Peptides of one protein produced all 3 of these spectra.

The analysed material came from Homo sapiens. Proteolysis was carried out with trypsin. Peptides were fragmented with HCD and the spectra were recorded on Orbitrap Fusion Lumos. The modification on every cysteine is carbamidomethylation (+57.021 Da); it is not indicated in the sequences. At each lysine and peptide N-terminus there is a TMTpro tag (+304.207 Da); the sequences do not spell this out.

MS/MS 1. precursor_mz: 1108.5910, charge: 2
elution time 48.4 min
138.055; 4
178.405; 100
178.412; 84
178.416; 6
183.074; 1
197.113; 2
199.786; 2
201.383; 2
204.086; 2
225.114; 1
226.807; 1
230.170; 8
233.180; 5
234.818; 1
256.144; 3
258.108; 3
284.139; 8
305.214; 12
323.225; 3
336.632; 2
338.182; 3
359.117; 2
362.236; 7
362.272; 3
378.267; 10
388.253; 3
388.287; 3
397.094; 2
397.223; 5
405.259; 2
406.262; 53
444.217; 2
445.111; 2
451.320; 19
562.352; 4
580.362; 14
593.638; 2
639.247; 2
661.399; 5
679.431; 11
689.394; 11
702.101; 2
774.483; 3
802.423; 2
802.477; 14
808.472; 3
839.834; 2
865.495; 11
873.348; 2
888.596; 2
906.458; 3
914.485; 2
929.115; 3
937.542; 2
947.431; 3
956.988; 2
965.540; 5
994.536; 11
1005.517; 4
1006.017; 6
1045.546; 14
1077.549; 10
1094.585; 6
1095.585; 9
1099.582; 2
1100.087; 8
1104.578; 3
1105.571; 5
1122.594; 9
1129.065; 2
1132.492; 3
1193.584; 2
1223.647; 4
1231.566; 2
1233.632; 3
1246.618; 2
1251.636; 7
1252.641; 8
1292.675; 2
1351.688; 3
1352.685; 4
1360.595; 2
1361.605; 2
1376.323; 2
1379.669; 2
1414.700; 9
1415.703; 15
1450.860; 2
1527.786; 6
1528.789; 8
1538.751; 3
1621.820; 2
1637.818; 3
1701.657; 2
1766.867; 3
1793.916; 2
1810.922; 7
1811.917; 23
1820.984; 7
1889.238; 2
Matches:
  TPWLYEQEGEVEK | high, 99%
Identified fragments: b1 at 406.262 | y1 at 451.320 | y9 iso1 at 1415.703 | b4 at 802.477 | y2 at 580.362 | whole tag at 305.214 | y3 at 679.431 | b3 at 689.394 | y6 at 994.536 | y5 at 865.495 | a1 at 378.267 | y9 at 1414.700 | y7 at 1122.594 | y10 iso1 at 1528.789 | y8 iso1 at 1252.641 | y8 at 1251.636 | y12 at 1810.922 | b6 at 1094.585 | y10 at 1527.786 | b5 at 965.540 | internal-PWL at 397.223 | a3 at 661.399 | y7-NH3 at 1105.571 | b8 iso1 at 1352.685 | y2-H2O at 562.352 | a4 at 774.483 | y8-H2O at 1233.632 | y7-H2O at 1104.578 | y4 at 808.472 | b8 at 1351.688 | a5 at 937.542 | prec-H2O++ at 1099.582

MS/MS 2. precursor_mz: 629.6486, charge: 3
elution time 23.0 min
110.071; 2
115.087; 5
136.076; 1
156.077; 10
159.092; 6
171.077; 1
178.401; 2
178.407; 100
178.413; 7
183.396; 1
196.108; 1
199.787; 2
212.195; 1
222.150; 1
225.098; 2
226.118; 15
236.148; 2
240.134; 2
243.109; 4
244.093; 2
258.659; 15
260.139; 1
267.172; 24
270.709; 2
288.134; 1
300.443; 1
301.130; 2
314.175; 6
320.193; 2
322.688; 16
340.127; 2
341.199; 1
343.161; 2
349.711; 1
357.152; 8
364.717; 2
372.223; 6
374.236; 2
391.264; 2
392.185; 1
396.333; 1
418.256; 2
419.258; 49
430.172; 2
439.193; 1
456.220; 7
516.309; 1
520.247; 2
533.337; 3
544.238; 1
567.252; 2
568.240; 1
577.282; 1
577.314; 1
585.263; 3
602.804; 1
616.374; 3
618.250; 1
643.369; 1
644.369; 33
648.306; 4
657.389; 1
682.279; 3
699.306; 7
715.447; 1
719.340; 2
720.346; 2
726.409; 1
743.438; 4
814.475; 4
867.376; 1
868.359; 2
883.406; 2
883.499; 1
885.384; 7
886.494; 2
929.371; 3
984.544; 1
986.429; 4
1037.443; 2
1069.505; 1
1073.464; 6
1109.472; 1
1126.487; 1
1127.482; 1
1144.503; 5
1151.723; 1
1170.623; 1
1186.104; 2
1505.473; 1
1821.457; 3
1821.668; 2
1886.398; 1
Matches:
  NPQVASTWNEVNSH | high, 99%
Identified fragments: b1 at 419.258 | b3 at 644.369 | internal-PQ at 226.118 | y1 at 156.077 | y3 at 357.152 | y6 at 699.306 | y4 at 456.220 | y7 at 885.384 | y9 at 1073.464 | W immonium at 159.092 | y10 at 1144.503 | b5 at 814.475 | b4 at 743.438 | y8 at 986.429 | y2 at 243.109 | y5 at 585.263 | y6-NH3 at 682.279 | a3 at 616.374 | H immonium at 110.071 | y5-H2O at 567.252 | a1 at 391.264 | y7-NH3 at 868.359 | y2-H2O at 225.098 | internal-NE at 244.093 | internal-WN at 301.130 | internal-WNE at 430.172 | internal-NEV at 343.161 | y3-NH3 at 340.127 | b4-NH3 at 726.409 | b2 at 516.309 | b6-H2O at 883.499 | y4-NH3 at 439.193 | internal-TW-CO at 260.139 | y10-NH3 at 1127.482 | a4 at 715.447 | y7-H2O at 867.376 | y10-H2O at 1126.487 | b7-H2O at 984.544 | internal-TW at 288.134 | y5-NH3 at 568.240 | b8-H2O at 1170.623

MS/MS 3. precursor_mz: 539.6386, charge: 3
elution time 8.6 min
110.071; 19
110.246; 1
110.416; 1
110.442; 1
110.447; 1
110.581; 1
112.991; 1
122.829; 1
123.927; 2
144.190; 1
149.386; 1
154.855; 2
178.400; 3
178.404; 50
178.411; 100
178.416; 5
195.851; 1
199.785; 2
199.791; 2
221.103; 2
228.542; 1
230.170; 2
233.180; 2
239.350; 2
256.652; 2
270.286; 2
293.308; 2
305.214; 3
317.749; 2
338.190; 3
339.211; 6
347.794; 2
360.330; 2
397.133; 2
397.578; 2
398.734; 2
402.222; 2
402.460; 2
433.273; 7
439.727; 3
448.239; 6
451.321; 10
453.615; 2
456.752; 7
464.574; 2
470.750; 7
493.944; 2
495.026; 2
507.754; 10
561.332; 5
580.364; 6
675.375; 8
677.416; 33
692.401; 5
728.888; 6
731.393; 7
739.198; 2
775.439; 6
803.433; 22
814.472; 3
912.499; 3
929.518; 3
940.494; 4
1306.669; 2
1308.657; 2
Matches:
  QQNQHPEK | high, 99%
Identified fragments: y3 at 677.416 | b4 at 803.433 | H immonium at 110.071 | y1 at 451.321 | b3 at 675.375 | b1 at 433.273 | b5++ at 470.750 | y3++ at 339.211 | y2 at 580.364 | a4 at 775.439 | b2 at 561.332 | b5 at 940.494 | a5 at 912.499 | y4 at 814.472 | whole tag at 305.214 | y4-H2O++ at 398.734

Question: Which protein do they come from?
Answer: Pericentriolar material 1 protein (PCM1, Q15154).